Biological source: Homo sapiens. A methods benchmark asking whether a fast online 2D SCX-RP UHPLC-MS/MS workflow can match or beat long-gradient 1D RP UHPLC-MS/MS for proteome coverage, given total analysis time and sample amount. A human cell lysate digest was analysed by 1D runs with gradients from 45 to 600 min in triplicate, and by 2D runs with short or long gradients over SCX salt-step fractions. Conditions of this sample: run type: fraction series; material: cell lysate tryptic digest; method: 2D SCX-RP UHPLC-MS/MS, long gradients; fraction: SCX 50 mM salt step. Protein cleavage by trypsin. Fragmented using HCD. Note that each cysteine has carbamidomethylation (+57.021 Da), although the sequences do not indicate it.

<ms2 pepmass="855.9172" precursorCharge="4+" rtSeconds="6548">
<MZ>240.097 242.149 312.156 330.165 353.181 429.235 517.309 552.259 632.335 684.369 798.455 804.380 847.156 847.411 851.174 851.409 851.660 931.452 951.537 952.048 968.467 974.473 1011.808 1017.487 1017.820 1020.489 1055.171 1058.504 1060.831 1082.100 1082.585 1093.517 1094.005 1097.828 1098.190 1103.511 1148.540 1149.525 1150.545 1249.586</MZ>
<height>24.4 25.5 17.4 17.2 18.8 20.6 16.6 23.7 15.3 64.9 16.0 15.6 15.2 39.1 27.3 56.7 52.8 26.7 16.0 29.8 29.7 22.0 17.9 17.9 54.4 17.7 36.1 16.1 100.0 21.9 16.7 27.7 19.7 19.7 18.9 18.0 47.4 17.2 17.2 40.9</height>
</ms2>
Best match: QQIEELENHLATQANNSHITPQDLSMAMQK selected as M+1 (low, 50%)
Peak identities: 240.097 (b2-NH3), 353.181 (b3-NH3), 552.259 (b9-H2O++), 851.409 (prec-NH3++++), 851.660 (prec-NH3++++ isotope), 931.452 (y25+++), 974.473 (y26+++), 1017.487 (y27+++), 1017.820 (y27+++ isotope), 1020.489 (b18-H2O++), 1055.171 (y28+++), 1093.517 (y20++), 1103.511 (b9-H2O), 1148.540 (y10), 1249.586 (y11)